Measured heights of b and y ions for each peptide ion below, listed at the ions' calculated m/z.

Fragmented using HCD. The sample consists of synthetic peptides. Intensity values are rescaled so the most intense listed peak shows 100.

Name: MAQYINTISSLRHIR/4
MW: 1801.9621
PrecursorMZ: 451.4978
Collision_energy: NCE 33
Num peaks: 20
175.12 24 y1
203.08 10 b2
288.20 4 y2
331.14 40 b3
347.73 3 y5++
391.24 8 y6++
425.26 9 y3
434.76 100 y7++
491.30 42 y8++
494.21 18 b4
534.30 1 y13+++
541.83 38 y9++
598.85 66 y10++
607.29 4 b5
655.39 5 y11++
721.33 1 b6
736.92 6 y12++
781.48 1 y6
822.38 1 b7
868.51 2 y7

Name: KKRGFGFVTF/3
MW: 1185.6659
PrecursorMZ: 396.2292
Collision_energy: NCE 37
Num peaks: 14
129.10 22 b2++
166.09 100 y1
257.20 1 b2
267.13 13 y2
309.20 1 b5++
337.71 7 b6++
411.24 34 b7++
413.30 3 b3
460.78 7 b8++
470.32 1 b4
617.39 4 b5
674.41 17 b6
821.48 27 b7
920.55 2 b8

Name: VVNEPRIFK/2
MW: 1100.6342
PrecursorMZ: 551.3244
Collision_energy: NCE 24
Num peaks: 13
147.11 17 y1
199.14 38 b2
294.18 6 y2
313.19 12 b3
442.23 12 b4
452.26 44 y7++
501.79 38 y8++
660.42 50 y5
789.46 9 y6
808.47 9 b7
903.50 100 y7
955.54 16 b8
1002.57 6 y8

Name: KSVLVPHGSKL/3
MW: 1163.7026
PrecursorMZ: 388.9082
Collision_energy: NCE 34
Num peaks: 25
132.10 58 y1
216.13 19 b2
260.20 18 y2
264.18 1 b5++
271.16 32 y5++
315.20 12 b3
319.68 83 y6++
347.23 8 y3
369.22 11 y7++
381.24 4 b7++
404.25 54 y4
409.75 3 b8++
425.76 6 y8++
428.29 26 b4
453.26 4 b9++
475.30 3 y9++
517.31 5 b10++
518.81 4 y10++
527.36 19 b5
541.31 43 y5
638.36 100 y6
737.43 23 y7
818.49 1 b8
850.51 21 y8
905.52 2 b9

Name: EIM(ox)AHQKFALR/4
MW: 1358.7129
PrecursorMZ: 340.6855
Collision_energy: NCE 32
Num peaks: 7
175.12 86 y1
288.20 47 y2
359.24 100 y3
450.26 29 y7++
506.31 62 y4
634.40 23 y5
762.46 20 y6

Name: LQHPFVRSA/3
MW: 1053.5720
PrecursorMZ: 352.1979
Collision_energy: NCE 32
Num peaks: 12
177.09 1 y2
190.11 1 b3++
242.15 1 b2
333.19 4 y3
338.69 12 y6++
379.21 3 b3
407.22 3 y7++
432.26 16 y4
483.27 2 b8++
579.32 26 y5
676.38 100 y6
813.44 1 y7